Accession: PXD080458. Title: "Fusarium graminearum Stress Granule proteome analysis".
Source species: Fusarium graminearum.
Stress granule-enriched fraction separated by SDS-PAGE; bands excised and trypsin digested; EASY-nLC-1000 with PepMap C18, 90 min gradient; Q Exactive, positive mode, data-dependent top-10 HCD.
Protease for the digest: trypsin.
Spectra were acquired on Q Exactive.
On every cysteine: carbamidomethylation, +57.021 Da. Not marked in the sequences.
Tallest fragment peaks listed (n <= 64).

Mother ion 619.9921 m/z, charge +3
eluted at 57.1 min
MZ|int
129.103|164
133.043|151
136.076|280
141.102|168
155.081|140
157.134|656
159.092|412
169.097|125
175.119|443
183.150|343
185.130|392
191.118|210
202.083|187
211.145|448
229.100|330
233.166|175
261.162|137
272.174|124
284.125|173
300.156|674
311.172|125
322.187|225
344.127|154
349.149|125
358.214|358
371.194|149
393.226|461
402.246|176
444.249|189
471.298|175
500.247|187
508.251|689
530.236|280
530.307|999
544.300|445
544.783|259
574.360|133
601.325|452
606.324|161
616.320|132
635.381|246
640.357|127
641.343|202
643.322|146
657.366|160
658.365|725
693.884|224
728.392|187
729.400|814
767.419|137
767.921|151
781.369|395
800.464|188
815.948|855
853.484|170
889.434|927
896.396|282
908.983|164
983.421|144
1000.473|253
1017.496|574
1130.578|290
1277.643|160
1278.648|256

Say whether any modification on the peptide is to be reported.
No.

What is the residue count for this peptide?
17 amino acid residues.

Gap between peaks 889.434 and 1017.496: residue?
Observed 128.062, residue mass 128.059, matched to glutamine (Q).

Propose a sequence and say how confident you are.
ALDAPLFIQCAQGALNR
Reliability: 0.99

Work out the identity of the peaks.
{"immonium C(cam)": 133.043, "a2": 157.134, "y1": 175.119, "b2": 185.130, "DAP internal": 284.125, "b3": 300.156, "PLF internal": 358.214, "b4": 371.194, "y3": 402.246, "PLFI internal": 471.298, "y5": 530.307, "y6-17": 641.343, "y6": 658.365, "y7": 729.400, "y8": 889.434, "y9-17": 1000.473, "y9": 1017.496, "y10": 1130.578, "y11": 1277.643}

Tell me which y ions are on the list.
y1, y3, y5, y6, y7, y8, y9, y10 and y11.

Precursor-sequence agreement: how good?
By calculation the m/z is 619.9928, which means an error of -1.2 ppm.

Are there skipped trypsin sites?
No.

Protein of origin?
Exosome complex component RRP45 (FUG_LOCUS407401, A0A2H3HIW3, Gibberella zeae), residues 243 to 259.